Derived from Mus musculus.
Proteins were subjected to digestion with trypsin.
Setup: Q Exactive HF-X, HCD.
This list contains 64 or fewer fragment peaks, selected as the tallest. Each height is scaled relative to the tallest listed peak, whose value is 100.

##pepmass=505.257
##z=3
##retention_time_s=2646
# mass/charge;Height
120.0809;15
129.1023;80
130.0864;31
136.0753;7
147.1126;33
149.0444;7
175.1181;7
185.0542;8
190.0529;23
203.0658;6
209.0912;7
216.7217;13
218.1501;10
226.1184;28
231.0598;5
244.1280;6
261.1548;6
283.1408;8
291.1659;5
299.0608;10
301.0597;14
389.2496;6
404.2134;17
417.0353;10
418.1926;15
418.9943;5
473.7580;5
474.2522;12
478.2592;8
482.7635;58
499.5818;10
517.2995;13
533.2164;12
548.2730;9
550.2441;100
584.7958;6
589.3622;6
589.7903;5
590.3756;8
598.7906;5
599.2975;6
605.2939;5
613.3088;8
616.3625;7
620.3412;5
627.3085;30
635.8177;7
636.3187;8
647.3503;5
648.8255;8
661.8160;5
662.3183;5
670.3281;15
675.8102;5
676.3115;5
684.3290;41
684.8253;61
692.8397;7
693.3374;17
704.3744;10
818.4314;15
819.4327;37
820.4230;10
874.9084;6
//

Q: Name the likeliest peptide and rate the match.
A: RMFDERIFTGNK - high

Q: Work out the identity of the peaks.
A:
* 120.0809 = imm(F)
* 129.1023 = y1-H2O+
* 130.0864 = y1-NH3+
* 147.1126 = y1+
* 244.1280 = y2-NH3+
* 261.1548 = y2+
* 418.1926 = b6++
* 473.7580 = y8-H2O++
* 474.2522 = y8-NH3++
* 482.7635 = y8++
* 499.5818 = prec-NH3+++
* 533.2164 = b4-NH3+
* 548.2730 = b8++
* 550.2441 = b4+
* 589.7903 = b9-H2O++
* 598.7906 = b9++
* 599.2975 = b9++ iso1
* 605.2939 = y10-NH3++
* 627.3085 = b10++
* 670.3281 = y11-H2O++
* 675.8102 = b11-NH3++
* 676.3115 = b11-NH3++ iso1
* 684.3290 = b11++
* 684.8253 = b11++ iso1

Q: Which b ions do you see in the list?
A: b4, b6, b8, b9, b10 and b11.

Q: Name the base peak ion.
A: The peak at m/z 550.2441 is b4+: the first 4 residues (RMFD), charge 1+.